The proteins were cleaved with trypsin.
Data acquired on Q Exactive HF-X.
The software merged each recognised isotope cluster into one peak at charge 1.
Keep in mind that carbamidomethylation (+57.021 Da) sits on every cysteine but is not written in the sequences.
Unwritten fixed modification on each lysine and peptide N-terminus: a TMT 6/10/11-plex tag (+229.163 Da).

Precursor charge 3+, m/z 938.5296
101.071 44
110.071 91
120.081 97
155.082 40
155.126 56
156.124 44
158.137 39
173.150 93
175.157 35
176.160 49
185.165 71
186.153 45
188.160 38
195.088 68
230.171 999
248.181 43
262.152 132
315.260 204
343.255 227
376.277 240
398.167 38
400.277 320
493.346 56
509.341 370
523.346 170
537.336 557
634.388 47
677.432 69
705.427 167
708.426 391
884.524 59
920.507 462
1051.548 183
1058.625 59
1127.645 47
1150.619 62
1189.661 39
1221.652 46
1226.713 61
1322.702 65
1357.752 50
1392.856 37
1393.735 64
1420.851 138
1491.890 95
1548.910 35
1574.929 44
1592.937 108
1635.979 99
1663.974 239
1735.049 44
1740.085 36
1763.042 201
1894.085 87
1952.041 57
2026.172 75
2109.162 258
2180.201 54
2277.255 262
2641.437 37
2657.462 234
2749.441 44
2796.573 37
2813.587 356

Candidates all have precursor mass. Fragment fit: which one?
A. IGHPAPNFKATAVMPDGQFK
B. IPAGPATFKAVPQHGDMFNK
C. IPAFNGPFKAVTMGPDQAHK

Final answer: A, IGHPAPNFKATAVMPDGQFK.

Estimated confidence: firm, 99%
Assigned peaks:
mz,ion
101.071,imm. Q
110.071,imm. H
120.081,imm. F
195.088,internal GH
230.171,cleaved tag
315.260,a1
343.255,b1
376.277,y1
398.167,internal PDGQ
400.277,b2
509.341,a3
523.346,y2
537.336,b3
634.388,b4
677.432,a5
705.427,b5
708.426,y4
884.524,internal PAPNFK
920.507,y6
1051.548,y7
1150.619,y8
1221.652,y9
1322.702,y10
1392.856,a9
1393.735,y11
1420.851,b9
1491.890,b10
1574.929,b11-H2O
1592.937,b11
1635.979,a12
1663.974,b12
1735.049,a13
1763.042,b13
1894.085,b14
2109.162,y15
2180.201,y16
2277.255,y17
2813.587,precursor